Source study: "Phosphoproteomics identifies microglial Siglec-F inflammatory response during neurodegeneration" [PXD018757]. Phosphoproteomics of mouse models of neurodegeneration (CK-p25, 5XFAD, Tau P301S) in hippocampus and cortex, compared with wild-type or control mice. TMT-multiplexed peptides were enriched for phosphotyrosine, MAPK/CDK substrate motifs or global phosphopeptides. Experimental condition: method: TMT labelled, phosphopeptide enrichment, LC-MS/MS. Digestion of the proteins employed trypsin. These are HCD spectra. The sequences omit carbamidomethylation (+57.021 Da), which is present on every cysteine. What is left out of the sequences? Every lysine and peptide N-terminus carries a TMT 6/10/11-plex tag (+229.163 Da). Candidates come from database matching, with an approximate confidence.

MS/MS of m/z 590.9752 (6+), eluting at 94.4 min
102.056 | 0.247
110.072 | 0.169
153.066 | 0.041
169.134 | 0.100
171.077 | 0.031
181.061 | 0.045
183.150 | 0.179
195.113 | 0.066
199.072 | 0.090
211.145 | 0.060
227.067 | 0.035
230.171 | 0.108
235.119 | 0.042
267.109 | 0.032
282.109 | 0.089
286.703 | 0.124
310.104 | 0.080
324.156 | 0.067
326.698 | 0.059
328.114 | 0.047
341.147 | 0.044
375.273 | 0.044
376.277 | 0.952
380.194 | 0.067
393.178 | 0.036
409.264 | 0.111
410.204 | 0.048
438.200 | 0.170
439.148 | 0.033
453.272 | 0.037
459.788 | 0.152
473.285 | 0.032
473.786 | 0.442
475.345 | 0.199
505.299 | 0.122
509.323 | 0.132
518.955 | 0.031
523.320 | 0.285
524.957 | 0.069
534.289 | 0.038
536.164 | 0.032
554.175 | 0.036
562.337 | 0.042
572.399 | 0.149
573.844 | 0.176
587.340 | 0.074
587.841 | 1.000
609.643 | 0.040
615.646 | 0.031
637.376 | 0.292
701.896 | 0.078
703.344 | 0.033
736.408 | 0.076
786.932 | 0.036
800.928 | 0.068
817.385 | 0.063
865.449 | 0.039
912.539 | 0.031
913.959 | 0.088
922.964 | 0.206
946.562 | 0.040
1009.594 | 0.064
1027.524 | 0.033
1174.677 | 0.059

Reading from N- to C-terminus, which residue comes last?
Lysine [K].

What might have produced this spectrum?
KTEEVEVES[Phospho]EEDPILEHPPENPVK (confidence 0.99)

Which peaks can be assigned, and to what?
m/z 102.056: imm(E)
m/z 110.072: imm(H)
m/z 183.150: PI-CO internal
m/z 195.113: PP internal
m/z 211.145: PI internal
m/z 230.171: intact tag
m/z 235.119: HP internal
m/z 267.109: EH internal
m/z 286.703: y3++
m/z 324.156: PPE internal
m/z 341.147: PEN internal
m/z 376.277: y1
m/z 380.194: LEH internal
m/z 409.264: b3++
m/z 438.200: PPEN internal
m/z 453.272: PILE internal
m/z 473.786: b4++
m/z 475.345: y2
m/z 505.299: y7++
m/z 523.320: b5++
m/z 572.399: y3
m/z 587.841: b6++
m/z 637.376: b7++
m/z 701.896: b8++
m/z 736.408: b9-H3PO4++
m/z 800.928: b10-H3PO4++
m/z 865.449: b11-H3PO4++
m/z 912.539: y6
m/z 922.964: b12-H3PO4++
m/z 946.562: b4
m/z 1009.594: y7
m/z 1174.677: b6

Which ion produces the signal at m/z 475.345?
Peak at m/z 475.345, assigned y2: the last 2 residues (VK), charge 1+.

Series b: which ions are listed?
b3, b4, b5, b6, b7 and b8.

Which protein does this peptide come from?
Protein IMPACT (Impact, O55091), residues 129 to 152.

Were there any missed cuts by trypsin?
It contains 1, located after K1.